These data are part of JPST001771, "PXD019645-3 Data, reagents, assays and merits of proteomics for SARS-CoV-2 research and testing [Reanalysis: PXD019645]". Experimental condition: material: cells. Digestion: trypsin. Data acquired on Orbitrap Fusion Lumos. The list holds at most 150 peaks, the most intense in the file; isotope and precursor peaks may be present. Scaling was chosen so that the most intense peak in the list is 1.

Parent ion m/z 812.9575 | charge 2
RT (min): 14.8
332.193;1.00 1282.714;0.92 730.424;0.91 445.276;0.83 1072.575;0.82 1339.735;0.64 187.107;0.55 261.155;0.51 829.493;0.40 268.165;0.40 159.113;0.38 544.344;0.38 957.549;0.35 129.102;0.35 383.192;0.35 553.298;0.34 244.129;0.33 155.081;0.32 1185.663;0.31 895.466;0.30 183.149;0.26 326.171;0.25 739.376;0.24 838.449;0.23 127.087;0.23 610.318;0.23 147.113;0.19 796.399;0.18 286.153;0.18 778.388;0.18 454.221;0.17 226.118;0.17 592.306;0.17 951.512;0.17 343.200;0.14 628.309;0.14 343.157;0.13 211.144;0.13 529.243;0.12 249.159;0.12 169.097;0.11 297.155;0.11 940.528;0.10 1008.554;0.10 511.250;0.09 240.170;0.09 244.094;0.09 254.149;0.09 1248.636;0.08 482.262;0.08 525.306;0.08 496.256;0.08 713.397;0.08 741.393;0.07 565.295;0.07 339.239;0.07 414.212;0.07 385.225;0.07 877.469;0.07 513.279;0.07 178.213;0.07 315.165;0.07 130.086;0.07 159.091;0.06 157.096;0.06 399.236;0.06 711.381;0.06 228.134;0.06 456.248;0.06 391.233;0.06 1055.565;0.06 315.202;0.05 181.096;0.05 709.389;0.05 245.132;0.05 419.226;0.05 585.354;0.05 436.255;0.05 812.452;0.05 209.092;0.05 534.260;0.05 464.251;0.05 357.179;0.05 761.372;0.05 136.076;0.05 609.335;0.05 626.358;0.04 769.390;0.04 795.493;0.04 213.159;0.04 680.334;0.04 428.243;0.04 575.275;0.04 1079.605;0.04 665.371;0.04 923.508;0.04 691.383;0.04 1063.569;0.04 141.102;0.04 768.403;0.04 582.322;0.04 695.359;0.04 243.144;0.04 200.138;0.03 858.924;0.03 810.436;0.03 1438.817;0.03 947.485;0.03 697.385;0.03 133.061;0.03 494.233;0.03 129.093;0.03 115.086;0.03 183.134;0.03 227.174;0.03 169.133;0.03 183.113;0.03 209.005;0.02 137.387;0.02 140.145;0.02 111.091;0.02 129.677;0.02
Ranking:
1. VSVGPLDQVWVIANK: 99%
PTMs: none
Formula: C75H121N19O21
Monoisotopic mass: 1623.8984 Da
Cleavages seen: 13 of 14
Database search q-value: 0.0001
Neutral mass: 1623.900 Da
Residues the ladder does not order: V1-S2
Interpreted peaks: 127.087 (internal GP-CO), 129.102 (y1-H2O), 130.086 (y1-NH3), 147.113 (y1), 155.081 (internal GP), 157.096 (internal VG), 159.091 (imm W), 159.113 (a2), 169.097 (b2-H2O), 183.149 (internal PL-CO), 187.107 (b2), 200.138 (internal QV-CO), 211.144 (internal PL), 213.159 (internal VI), 228.134 (internal QV), 243.144 (y2-H2O), 244.094 (internal DQ), 244.129 (y2-NH3), 245.132 (y2-NH3 iso1), 254.149 (internal VGP), 261.155 (y2), 268.165 (b3-H2O), 286.153 (internal VW), 315.165 (y3-NH3), 315.202 (a4), 326.171 (internal PLD), 332.193 (y3), 343.200 (b4), 357.179 (internal LDQ), 383.192 (internal GPLD), 385.225 (internal VWV), 399.236 (internal WVI), 414.212 (internal QVW), 445.276 (y4), 456.248 (internal LDQV), 513.279 (internal QVWV), 529.243 (internal DQVW), 544.344 (y5), 553.298 (internal PLDQV), 713.397 (y6-NH3), 730.424 (y6), 739.376 (internal PLDQVW), 829.493 (y7), 877.469 (b9-H2O), 940.528 (y8-NH3), 957.549 (y8), 1072.575 (y9), 1185.663 (y10), 1282.714 (y11), 1339.735 (y12)